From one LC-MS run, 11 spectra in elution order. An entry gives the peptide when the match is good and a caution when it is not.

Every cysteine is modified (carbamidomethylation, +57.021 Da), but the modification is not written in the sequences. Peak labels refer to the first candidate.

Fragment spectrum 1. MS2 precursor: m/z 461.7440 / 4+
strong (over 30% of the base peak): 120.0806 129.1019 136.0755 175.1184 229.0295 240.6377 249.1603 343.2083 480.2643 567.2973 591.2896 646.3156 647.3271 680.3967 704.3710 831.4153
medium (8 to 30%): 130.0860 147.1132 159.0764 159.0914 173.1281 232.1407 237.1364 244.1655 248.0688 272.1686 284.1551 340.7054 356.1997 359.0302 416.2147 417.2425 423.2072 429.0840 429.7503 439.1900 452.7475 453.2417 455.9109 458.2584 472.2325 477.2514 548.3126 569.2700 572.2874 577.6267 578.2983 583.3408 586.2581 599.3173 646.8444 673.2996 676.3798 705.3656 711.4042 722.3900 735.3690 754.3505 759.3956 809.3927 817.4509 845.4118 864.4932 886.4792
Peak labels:
ion	m/z
y1+ +K	147.11
y2+ +P	244.17
y7+	647.33
y9+ +PS	831.42
y9++	416.21
y10++ +K	480.26
y13++ +FSV	646.84
y14+++ +H	477.25
y17+++ +SDV	577.63
b11++	599.32
y1-H2O+	129.10
y1-NH3+	130.09
y5-NH3+	472.23
b14-NH3++	705.37
a2+	173.13
internal SDVH	439.19
imm F	120.08
Best match: ISDVHFSVKPSASASSPK
Conf.: good, 90%
Other possibilities: none

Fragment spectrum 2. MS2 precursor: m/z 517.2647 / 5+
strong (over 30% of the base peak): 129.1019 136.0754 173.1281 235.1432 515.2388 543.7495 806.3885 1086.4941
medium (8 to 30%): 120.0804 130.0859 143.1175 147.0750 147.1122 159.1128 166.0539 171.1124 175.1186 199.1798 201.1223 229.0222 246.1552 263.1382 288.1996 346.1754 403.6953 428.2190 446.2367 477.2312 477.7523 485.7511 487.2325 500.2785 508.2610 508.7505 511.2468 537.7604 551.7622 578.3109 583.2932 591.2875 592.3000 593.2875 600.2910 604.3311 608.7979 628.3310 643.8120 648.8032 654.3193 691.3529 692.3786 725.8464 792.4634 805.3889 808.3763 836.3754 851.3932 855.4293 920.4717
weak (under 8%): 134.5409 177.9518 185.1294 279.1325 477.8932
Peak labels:
ion	m/z
y1+ +K	147.11
y3++ +GI	159.11
y6+ +ATD	604.33
y8+ +HN	855.43
y8++	428.22
y9++ +V	477.75
y12++ +TTV	628.33
b5+	477.23
b9++	487.23
b10++ +E	551.76
b11++ +P	600.29
y1-H2O+	129.10
y1-NH3+	130.09
b11-H2O++	591.29
b15-NH3++	806.39
Best match: KSSSSVHLM(ox)EPQTTVVHNATDGIK
Conf.: good, 90%
Other possibilities: none

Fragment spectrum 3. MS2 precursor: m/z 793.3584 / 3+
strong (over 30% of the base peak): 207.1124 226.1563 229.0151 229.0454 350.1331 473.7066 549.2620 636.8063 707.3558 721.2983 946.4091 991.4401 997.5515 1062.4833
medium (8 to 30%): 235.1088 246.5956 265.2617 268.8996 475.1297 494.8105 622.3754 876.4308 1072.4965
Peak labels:
ion	m/z
y5+	549.26
y7+ +GD	721.30
y9+ +PQ	946.41
y9++	473.71
y21++	1072.50
b2+ +SF	235.11
b3+ +D	350.13
a2+	207.11
internal PK	226.16
Best match: SFDLGSPKPGDETTPQGDSADEK
Conf.: tentative, 60%
Other possibilities: none

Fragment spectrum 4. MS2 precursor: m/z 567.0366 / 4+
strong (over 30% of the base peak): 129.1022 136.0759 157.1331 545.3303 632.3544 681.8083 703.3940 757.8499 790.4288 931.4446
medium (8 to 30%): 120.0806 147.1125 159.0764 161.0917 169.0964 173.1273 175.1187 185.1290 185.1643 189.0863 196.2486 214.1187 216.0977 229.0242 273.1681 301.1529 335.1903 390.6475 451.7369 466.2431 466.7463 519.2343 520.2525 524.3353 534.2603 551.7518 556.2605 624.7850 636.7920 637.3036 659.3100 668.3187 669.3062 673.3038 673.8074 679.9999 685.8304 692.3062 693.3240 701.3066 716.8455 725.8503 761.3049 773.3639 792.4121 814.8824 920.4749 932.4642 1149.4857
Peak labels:
ion	m/z
y1+ +K	147.11
y3+ +TS	335.19
y5+ +PL	545.33
y5++	273.17
y6+ +S	632.35
y7+ +A	703.39
y8+ +S	790.43
b2+ +VN	214.12
b11++	624.79
b12++ +N	681.81
y1-H2O+	129.10
b10-NH3++	551.75
b12-NH3++	673.30
b14-NH3++	773.36
imm F	120.08
b12-NH3++ isotope	673.81
Best match: VNFQIHHEGGENISASPLTSK
Conf.: good, 90%
Other possibilities: none

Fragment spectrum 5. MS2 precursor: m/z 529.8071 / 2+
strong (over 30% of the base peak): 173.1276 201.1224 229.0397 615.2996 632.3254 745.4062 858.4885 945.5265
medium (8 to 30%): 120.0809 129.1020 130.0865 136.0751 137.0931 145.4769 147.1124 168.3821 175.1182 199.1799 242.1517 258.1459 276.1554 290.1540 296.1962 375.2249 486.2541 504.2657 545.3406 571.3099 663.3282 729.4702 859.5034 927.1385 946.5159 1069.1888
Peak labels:
ion	m/z
y1+ +K	147.11
y2+ +E	276.16
y3+ +V	375.22
y4+ +E	504.27
y5+ +Q	632.33
y6+ +L	745.41
y7+ +L	858.49
y8+ +S	945.53
b2+ +LS	201.12
y1-H2O+	129.10
y1-NH3+	130.09
y2-H2O+	258.15
y4-H2O+	486.25
y5-NH3+	615.30
b3-H2O+	296.20
a2+	173.13
internal LQ	242.15
Best match: LSLLQEVEK
Conf.: firm, 99%
Other possibilities: none

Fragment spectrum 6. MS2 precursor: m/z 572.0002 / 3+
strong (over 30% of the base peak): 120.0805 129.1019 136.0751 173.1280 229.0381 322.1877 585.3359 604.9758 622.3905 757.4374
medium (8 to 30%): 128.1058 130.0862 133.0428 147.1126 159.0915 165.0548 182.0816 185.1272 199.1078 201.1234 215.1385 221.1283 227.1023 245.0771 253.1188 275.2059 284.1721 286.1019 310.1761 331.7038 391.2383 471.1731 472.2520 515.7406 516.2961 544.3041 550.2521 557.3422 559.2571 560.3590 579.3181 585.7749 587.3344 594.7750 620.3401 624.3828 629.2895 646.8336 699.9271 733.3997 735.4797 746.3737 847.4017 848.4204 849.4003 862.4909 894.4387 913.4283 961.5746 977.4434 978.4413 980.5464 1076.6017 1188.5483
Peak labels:
ion	m/z
y1+ +K	147.11
y2+ +Y	310.18
y12++	699.93
y13++ +D	757.44
b2+ +SI	201.12
y1-H2O+	129.10
y1-NH3+	130.09
y9-H2O++	557.34
a2+	173.13
imm Y	136.08
Best match: SIDGPIRLPIVDKYK
Conf.: good, 90%
Other possibilities: none

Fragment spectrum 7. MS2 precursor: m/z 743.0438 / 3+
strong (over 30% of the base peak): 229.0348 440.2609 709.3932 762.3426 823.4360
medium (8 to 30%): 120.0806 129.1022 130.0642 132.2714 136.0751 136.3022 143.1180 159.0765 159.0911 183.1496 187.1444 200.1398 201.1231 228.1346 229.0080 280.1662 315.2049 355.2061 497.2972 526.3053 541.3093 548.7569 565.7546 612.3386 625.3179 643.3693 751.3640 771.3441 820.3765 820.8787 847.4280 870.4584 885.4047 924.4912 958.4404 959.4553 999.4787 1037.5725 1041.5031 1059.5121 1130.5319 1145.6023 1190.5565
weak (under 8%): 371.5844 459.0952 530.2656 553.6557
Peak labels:
ion	m/z
y4+	440.26
y5+ +T	541.31
y6+ +A	612.34
y7+ +P	709.39
y7++	355.21
y8+ +N	823.44
y9+ +T	924.49
y10+ +L	1037.57
b7+	762.34
b10+ +PLS	1059.51
b10++	530.27
b11+ +M	1190.56
b10-H2O+	1041.50
b14-NH3++	751.36
internal TG	159.08
internal LS	201.12
Best match: KSDCTGLPLSMLTNPATPPAR
Conf.: good, 90%
Other possibilities: none

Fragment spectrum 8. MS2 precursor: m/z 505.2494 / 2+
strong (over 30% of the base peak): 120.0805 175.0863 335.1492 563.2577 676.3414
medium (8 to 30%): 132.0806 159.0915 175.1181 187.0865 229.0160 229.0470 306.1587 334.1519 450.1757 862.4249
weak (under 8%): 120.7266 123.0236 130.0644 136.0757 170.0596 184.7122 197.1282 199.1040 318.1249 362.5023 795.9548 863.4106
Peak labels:
ion	m/z
y1+ +R	175.12
y2+ +C	335.15
y3+ +D	450.18
y4+ +I	563.26
y5+ +L	676.34
y6+ +W	862.42
b2+ +FW	334.15
y2-NH3+	318.12
a2+	306.16
imm F	120.08
imm W	159.09
Best match: FWLIDCR
Conf.: firm, 99%
Other possibilities: none

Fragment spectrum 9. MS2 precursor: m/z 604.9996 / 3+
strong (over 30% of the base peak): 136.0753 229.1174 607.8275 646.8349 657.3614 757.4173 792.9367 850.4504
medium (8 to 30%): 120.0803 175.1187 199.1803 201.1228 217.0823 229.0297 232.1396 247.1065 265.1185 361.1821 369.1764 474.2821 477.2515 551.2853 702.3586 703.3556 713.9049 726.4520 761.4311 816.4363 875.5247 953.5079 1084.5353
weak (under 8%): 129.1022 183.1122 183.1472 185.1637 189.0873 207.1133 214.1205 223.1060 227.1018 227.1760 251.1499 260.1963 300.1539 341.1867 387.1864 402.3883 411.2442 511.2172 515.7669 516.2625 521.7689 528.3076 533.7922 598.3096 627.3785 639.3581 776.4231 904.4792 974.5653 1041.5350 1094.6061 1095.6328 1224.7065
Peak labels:
ion	m/z
y1+ +R	175.12
y2+ +G	232.14
y3+ +E	361.18
y9++	515.77
y10++ +A	551.29
y11++ +I	607.83
y12++ +V	657.36
y13++ +L	713.90
y14++ +S	757.42
y15++ +A	792.94
y16++ +D	850.45
b2+ +LD	229.12
b3+ +A	300.15
b4+ +S	387.19
y10-NH3+	1084.54
b4-H2O+	369.18
a2+	201.12
Best match: LDASLVIAGVRLEDEGR
Conf.: firm, 99%
Other possibilities: none

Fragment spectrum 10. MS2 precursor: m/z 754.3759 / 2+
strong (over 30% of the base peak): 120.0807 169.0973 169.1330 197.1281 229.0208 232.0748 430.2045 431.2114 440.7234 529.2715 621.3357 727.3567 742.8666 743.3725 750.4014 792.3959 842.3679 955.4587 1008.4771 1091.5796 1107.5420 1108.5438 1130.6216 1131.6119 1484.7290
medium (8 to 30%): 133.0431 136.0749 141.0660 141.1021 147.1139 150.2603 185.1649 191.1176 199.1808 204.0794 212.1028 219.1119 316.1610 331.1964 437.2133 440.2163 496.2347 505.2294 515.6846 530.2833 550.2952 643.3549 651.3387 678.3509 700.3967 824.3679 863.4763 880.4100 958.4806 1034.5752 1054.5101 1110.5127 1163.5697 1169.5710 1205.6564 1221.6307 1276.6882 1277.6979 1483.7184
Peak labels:
ion	m/z
y1+ +K	147.11
y5+	651.34
y6+ +V	750.40
y7+ +L	863.48
y9+ +DL	1091.58
y10+ +N	1205.66
y11+ +A	1276.69
b2+ +AC	232.07
a2+	204.08
imm F	120.08
imm C(cam)	133.04
y11+ isotope	1277.70
Best match: ACANDLLVDEFLK
Conf.: firm, 99%
Other possibilities: none

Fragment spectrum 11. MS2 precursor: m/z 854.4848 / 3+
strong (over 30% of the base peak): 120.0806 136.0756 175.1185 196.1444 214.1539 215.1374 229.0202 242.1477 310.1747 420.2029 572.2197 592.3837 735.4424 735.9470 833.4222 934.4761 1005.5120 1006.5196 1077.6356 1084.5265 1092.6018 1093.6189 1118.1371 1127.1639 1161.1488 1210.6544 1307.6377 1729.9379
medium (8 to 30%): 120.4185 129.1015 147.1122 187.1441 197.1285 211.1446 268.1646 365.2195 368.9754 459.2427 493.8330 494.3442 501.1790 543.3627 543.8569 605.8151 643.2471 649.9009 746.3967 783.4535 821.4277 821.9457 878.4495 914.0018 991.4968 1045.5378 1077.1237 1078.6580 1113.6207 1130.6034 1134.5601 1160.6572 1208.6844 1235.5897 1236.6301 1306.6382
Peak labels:
ion	m/z
y1+ +R	175.12
y4+ +GGM	420.20
y7+ +NVL	746.40
y8+ +S	833.42
y9+ +T	934.48
y10+ +A	1005.51
y11+ +E	1134.56
y12+ +T	1235.59
y13+ +A	1306.64
y23++	1160.66
b2+ +QI	242.15
y24-NH3++	1208.68
a2+	214.15
internal PAV	268.16
internal PPAV	365.22
internal PPAVVK	592.38
y13+ isotope	1307.64
Best match: QIPPAVVKPLIVATEATSNVLGGMR
Conf.: good, 90%
Other possibilities: none

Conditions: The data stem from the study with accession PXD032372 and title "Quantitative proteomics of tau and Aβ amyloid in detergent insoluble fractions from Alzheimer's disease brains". The sample comes from Homo sapiens. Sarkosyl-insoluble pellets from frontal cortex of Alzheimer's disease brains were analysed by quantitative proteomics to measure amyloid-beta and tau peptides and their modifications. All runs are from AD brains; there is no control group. The sample: material: frontal cortex; clinical group: Alzheimer's disease. Proteins were subjected to digestion with trypsin. Mass spectrometer: Orbitrap Eclipse. Fragmentation method: HCD.